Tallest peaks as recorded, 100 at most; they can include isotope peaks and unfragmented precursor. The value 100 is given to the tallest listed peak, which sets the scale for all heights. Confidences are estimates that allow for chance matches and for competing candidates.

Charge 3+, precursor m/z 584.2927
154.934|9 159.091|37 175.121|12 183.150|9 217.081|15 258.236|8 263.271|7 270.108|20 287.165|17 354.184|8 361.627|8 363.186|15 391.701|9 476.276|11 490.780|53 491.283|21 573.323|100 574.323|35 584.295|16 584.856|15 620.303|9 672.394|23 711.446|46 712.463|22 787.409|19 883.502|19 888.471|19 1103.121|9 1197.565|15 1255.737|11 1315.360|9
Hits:
- ENKFTGWTDVPLSEK | confident
Modifications: none
Error: -0.6 ppm
Bond coverage: 7 of 14
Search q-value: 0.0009
Residues whose order the peaks leave open: E1-T5, G6-W7, S13-K15
Marked peaks: y3 (363.186), y4 (476.276), y5 (573.323), y5++ (287.165), y6 (672.394), y7 (787.409), y8 (888.471), b5 (620.303), b3-H2O (354.184), parent+++ (584.295), internal TD (217.081), imm. W (159.091), y5 13C (574.323)

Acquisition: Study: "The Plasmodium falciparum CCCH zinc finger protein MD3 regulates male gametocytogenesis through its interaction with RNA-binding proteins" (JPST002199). Experimental condition: organism: Plasmodium falciparum. The enzyme used for digestion was trypsin. Fragmented using HCD.